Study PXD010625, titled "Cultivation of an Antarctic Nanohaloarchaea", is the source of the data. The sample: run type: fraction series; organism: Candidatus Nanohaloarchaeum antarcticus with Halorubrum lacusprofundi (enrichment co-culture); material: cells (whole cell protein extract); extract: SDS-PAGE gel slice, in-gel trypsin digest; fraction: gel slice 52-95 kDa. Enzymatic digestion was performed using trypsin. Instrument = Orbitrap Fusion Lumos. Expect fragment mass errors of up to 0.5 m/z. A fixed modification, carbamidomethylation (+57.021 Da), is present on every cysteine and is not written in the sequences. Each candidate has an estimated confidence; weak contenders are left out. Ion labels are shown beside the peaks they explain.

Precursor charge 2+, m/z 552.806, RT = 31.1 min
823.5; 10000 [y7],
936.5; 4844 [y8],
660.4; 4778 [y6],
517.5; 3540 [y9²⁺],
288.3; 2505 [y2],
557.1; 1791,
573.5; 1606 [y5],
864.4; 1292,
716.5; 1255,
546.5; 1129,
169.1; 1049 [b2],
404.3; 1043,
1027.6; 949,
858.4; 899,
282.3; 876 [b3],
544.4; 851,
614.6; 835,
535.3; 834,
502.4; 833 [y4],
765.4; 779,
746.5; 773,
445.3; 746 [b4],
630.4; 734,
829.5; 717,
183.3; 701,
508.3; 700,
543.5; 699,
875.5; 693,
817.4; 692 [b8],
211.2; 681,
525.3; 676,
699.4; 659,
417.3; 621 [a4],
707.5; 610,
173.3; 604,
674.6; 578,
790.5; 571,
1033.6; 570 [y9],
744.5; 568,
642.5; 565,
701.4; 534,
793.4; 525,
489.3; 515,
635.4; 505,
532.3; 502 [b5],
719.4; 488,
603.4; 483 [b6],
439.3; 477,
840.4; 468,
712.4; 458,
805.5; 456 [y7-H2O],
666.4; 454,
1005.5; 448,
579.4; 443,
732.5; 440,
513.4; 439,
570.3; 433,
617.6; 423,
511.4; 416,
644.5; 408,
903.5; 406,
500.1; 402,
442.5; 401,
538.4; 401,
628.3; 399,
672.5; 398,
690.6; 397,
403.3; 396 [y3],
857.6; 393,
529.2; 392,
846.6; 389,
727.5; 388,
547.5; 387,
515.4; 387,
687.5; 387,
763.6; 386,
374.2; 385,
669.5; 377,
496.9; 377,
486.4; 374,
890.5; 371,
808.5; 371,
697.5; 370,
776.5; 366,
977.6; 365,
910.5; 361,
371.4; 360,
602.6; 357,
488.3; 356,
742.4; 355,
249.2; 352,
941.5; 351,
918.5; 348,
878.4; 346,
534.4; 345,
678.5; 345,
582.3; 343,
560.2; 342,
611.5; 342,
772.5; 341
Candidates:
1) APIYSAVDLR, near certain, 99%
Formula: C50H81N13O15 | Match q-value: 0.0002 | Neutral mass: 1103.597 Da